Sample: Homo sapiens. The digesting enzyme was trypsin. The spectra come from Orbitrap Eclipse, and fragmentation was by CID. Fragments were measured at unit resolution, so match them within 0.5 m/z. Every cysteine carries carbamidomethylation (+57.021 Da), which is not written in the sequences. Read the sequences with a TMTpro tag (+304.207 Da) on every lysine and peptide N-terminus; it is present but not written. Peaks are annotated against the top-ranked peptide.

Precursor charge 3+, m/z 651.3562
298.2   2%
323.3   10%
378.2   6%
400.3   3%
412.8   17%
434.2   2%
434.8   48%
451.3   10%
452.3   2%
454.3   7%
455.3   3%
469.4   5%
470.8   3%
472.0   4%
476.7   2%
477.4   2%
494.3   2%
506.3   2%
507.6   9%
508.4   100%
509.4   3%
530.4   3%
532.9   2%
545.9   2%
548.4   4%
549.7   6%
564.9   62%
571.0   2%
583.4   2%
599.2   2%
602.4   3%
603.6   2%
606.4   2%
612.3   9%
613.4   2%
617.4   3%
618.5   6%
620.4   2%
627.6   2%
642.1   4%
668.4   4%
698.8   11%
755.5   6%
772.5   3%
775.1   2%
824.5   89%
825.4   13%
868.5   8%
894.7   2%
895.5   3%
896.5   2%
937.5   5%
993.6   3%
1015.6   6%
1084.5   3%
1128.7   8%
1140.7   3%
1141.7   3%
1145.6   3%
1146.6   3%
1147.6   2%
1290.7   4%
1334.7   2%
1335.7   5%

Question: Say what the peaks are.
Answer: 400.3 y(3), 412.8 y(7)^2, 434.8 b(6)^2, 469.4 y(8)^2, 508.4 b(7)^2, 530.4 b(3), 564.9 b(8)^2, 612.3 y(5), 613.4 y(5) 13C, 755.5 b(5), 824.5 y(7), 825.4 y(7) 13C, 868.5 b(6), 937.5 y(8), 1015.6 b(7), 1084.5 y(9), 1128.7 b(8)

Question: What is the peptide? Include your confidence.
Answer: PAGPQLFLPDPDPQR
Reliability: near certain